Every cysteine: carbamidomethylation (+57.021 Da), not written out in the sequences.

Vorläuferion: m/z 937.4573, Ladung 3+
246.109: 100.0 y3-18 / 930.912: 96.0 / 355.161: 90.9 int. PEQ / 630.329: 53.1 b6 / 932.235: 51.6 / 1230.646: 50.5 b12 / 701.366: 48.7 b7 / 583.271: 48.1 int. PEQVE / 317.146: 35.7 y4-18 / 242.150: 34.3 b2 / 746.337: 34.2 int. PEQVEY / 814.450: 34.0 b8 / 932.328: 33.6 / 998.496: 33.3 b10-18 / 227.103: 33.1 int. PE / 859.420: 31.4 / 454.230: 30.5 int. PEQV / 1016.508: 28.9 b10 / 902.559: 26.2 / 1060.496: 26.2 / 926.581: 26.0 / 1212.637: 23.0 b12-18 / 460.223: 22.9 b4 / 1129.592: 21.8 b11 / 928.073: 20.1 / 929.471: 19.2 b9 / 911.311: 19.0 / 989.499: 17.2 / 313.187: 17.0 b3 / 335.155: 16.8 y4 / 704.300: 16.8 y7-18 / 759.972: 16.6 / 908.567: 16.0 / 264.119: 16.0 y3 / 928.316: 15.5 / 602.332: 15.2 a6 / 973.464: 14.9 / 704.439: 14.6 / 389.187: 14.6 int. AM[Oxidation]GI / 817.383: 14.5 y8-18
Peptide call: LQAM[Oxidation]GIAIDSLTPEQVEYINSWASGT (0.90)
PTMs: oxidation on M4; Calculated monoisotopic mass: 2809.3480 Da; Mass error: +0.7 ppm; Backbone bonds with an ion: 12 of 25; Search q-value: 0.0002; Protein: Adenosylhomocysteinase (ahcY, P74008)

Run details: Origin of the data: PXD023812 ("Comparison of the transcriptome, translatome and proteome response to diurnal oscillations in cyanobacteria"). Taxon: Synechocystis sp. PCC 6803 substr. GT-I. The sample: strain: PCC 6803 substrain GT-I; material: cells; medium: BG-11; setting: turbidostat photobioreactor, artificial day-night light regime, 7% CO2. Peptides were produced with trypsin as the protease. Run on Q Exactive HF, fragmented with HCD.